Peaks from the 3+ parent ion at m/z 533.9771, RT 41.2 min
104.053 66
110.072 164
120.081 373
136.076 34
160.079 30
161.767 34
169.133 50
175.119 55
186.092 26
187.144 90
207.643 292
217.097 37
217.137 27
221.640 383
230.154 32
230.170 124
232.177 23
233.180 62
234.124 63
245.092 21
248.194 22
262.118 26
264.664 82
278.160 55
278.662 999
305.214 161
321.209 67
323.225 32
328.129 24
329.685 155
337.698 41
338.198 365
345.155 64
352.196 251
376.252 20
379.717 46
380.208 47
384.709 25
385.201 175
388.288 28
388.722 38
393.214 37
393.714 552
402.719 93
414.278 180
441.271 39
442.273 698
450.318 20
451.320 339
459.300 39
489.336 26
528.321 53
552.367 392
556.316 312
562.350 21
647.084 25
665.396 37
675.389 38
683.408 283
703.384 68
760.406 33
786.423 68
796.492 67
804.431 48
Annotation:
| m/z | ion |
|---|---|
| 451.320 | y(1) |
| 552.367 | y(2) |
| 683.408 | y(3) |
| 796.492 | y(4) |
| 442.273 | b(1) |
| 221.640 | b(1)²⁺ |
| 556.316 | b(2) |
| 278.662 | b(2)²⁺ |
| 703.384 | b(3) |
| 352.196 | b(3)²⁺ |
| 804.431 | b(4) |
| 402.719 | b(4)²⁺ |
| 665.396 | y(3)-H2O |
| 786.423 | b(4)-H2O |
| 393.714 | b(4)-H2O²⁺ |
| 414.278 | a(1) |
| 528.321 | a(2) |
| 675.389 | a(3) |
| 234.124 | int(NF-CO) |
| 262.118 | int(NF) |
| 104.053 | imm(M) |
| 110.072 | imm(H) |
| 120.081 | imm(F) |
| 305.214 | cleaved tag |
Candidates: {"(tmtpro)-HNFTIMTK(tmtpro)": 0.99}
Modified residues: a TMTpro tag on the N-terminus and a TMTpro tag on K8 | Calculated mass: 1598.9100 Da | Precursor error: -0.3 ppm | Cleavages seen: 7 of 7 | Protein match: Calcium-binding protein 39 (CAB39, Q9Y376) | Residues: 241-248 | Protein's organism: Homo sapiens | Measured neutral mass: 1598.909 Da | Order not shown by the fragments: none

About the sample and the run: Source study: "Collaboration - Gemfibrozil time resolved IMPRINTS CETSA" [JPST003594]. Organism(s): Homo sapiens. The digest was prepared with trypsin. The fragmentation method was HCD, and the measurements were made on Q Exactive.